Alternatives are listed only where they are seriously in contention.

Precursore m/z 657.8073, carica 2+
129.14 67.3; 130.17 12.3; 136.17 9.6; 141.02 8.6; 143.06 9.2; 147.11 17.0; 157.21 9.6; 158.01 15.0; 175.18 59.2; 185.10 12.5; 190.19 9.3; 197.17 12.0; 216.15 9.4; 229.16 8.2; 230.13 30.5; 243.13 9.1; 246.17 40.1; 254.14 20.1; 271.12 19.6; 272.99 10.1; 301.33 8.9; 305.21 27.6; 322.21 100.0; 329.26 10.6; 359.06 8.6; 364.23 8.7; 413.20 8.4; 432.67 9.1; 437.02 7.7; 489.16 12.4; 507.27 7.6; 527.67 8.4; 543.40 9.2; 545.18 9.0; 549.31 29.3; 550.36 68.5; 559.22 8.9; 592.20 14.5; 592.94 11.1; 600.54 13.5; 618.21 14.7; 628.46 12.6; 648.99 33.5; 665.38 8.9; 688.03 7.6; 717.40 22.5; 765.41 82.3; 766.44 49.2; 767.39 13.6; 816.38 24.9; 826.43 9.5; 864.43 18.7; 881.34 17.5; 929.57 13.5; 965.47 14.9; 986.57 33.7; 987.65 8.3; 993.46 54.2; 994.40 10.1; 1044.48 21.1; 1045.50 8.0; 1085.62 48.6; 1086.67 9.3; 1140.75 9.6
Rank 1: GGRYDTDVEFR - high
Modified residues: none
Molecular formula: C56H83N17O20
Precursor error: +0.0 ppm
Bonds covered: 8 of 10
Neutral mass: 1313.600 Da
Peak labels: Y immonium (136.17), y1-H2O (157.21), y1 (175.18), a3 (243.13), b3-NH3 (254.14), b3 (271.12), y2-NH3 (305.21), y2 (322.21), b5 (549.31), y4 (550.36), prec-H2O^2 (648.99), y5 (665.38), b7 (765.41), y6 (766.44), y6 M+1 (767.39), b8 (864.43), y7 (881.34), a9 (965.47), b9 (993.46), b9 M+1 (994.40), y8 (1044.48), y8 M+1 (1045.50)

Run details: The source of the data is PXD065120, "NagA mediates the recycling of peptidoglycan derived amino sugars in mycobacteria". The sample was taken from Mycolicibacterium smegmatis. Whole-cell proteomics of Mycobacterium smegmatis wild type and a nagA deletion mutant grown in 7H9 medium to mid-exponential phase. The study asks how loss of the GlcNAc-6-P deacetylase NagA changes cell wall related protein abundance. The sample: material: whole cells; medium: Middlebrook 7H9; time: mid-exponential phase (OD600 0.8); genotype: nagA deletion mutant. Protease: trypsin. Measurements were performed with Orbitrap Fusion as the instrument. Low-resolution MS/MS; allow 0.5 m/z on fragment masses.